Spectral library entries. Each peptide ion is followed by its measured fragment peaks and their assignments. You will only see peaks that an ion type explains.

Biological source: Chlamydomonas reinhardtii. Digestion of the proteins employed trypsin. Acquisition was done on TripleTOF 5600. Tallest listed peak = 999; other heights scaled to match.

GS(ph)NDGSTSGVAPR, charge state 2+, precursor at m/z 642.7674
255.143 / 333 = y2-NH3
272.176 / 666 = y2
343.207 / 333 = y3
356.114 / 666 = b4-H3PO4
499.297 / 333 = y5
593.778 / 999 = prec-H3PO4++
687.382 / 333 = y7
774.412 / 333 = y8
831.448 / 666 = y9
Est. probability: 0.99